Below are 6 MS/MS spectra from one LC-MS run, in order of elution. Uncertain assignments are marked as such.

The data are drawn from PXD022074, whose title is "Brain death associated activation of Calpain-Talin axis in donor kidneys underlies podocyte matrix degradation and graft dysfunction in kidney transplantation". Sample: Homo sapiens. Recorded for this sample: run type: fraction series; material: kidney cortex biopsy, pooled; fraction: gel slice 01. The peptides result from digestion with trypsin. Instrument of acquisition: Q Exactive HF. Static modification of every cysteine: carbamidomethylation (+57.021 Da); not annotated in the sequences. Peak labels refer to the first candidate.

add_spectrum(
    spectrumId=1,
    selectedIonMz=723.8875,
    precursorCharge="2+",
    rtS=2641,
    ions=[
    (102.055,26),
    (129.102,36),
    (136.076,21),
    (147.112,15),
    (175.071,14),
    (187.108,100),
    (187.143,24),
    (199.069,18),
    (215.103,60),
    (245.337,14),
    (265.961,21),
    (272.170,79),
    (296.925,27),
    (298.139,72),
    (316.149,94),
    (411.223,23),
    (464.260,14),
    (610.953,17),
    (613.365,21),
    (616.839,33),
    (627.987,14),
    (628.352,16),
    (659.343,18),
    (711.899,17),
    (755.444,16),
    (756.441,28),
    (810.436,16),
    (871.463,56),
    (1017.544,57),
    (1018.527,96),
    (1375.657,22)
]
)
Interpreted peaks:
272.170 y2
628.352 y5
756.441 y6
871.463 y7
1018.527 y8
616.839 y10(2+)
215.103 b2
316.149 b3
298.139 b3-H2O
411.223 b4-H2O
187.108 a2
Possible sequences:
- DVTIFDKQVQ(deam)PR (0.70)
- DVTIFDKQ(deam)VQPR (0.25)
Source protein: Low-density lipoprotein receptor-related protein 2 (LRP2, P98164)

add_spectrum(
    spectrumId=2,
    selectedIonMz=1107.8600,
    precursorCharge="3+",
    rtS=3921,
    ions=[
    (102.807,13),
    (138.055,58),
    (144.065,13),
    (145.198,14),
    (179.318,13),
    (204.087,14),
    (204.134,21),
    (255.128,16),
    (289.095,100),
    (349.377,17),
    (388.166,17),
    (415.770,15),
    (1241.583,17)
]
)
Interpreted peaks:
204.134 y2
289.095 b2
388.166 b3
Possible sequences:
- CQVENLQSLQDEAESSEGSWEKLQEVIGK isolated at M+1 (0.50)
- CQVEN(deam)LQSLQDEAESSEGSWEKLQEVIGK (0.05)

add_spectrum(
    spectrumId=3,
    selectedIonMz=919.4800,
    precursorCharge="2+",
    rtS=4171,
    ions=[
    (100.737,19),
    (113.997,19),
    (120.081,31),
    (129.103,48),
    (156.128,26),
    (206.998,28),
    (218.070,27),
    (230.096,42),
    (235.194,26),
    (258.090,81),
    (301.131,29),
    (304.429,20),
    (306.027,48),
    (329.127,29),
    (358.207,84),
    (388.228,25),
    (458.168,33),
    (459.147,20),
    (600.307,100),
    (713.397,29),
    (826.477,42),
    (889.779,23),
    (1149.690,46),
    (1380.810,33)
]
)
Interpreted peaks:
388.228 y3
600.307 y5
713.397 y6
826.477 y7
1149.690 y10
258.090 b2
329.127 b3
458.168 b4
230.096 a2
301.131 a3
Possible sequences:
- (+26)-CAAEGSSPLLLLPDNVR (0.85)
Backbone bonds with an ion: 8 of 16
Source protein: Low-density lipoprotein receptor-related protein 2 (LRP2, P98164)

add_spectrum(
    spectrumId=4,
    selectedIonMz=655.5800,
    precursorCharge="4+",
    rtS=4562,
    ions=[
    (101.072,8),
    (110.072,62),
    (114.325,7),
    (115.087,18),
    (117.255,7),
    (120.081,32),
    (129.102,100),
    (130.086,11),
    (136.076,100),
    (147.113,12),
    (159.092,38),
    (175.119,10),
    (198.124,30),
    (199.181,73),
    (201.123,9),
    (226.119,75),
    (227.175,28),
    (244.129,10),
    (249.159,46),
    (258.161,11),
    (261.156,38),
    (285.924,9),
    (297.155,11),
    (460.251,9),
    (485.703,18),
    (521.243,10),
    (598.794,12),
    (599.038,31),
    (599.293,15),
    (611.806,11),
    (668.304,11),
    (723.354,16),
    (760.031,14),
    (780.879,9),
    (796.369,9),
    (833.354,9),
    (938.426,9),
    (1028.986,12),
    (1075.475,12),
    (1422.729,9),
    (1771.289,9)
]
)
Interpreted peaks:
147.113 y1
261.156 y2
521.243 y4
668.304 y5
796.369 y6
611.806 y10(2+)
1422.729 y12
227.175 b2
598.794 b10(2+)
129.102 y1-H2O
130.086 y1-NH3
244.129 y2-NH3
199.181 a2
297.155 int PQA
101.072 immonium Q
110.072 immonium H
120.081 immonium F
599.293 b10(2+) iso1
Possible sequences:
- LLPQAEMFEHLSGKLQQFMENK isolated at M+1 (0.65)
- LLPQ(deam)AEMFEHLSGKLQQFMENK (0.10)
- LLPQAEMFEHLSGKLQ(deam)QFMENK (0.10)
Source protein: Microtubule-actin cross-linking factor 1, isoforms 1/2/3/4/5 (MACF1, Q9UPN3)

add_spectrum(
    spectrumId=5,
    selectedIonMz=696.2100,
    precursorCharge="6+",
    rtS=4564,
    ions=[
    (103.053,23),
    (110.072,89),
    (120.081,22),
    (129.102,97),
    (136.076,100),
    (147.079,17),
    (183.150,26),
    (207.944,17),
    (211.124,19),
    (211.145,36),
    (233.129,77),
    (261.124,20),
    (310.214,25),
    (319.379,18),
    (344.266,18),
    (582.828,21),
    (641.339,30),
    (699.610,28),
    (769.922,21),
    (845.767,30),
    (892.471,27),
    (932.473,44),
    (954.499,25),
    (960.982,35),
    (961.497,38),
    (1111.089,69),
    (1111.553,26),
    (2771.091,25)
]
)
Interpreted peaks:
892.471 y15(2+)
960.982 y16(2+)
954.499 b9
582.828 b11(2+)
129.102 y1-H2O
310.214 int PLV
110.072 immonium H
120.081 immonium F
136.076 immonium Y
Possible sequences:
- LCGPSKPTLPLVIPYSQVWIHFVTNERVEHIGFHAK isolated at M+2 (0.55)

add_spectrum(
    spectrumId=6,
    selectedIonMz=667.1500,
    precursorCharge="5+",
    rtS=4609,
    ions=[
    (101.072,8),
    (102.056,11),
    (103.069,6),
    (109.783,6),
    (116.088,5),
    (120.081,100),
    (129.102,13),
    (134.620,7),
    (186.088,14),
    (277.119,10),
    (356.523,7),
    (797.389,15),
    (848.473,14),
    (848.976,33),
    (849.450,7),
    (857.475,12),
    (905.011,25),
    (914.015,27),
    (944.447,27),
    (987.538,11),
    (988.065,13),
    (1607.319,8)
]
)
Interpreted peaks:
797.389 y6
944.447 y7
857.475 b17(2+)
914.015 b18(2+)
987.538 b19(2+)
129.102 y1-H2O
848.473 b17-H2O(2+)
905.011 b18-H2O(2+)
186.088 int GQ
277.119 int FE
101.072 immonium Q
102.056 immonium E
120.081 immonium F
848.976 b17-H2O(2+) iso1
Possible sequences:
- KTVVHGGSLIPHPFGVSLFEGQVFFTDWTK isolated at M+1 (0.50)
- KTVVHGGSLIPHPFGVSLFEGQ(deam)VFFTDWTK (0.10)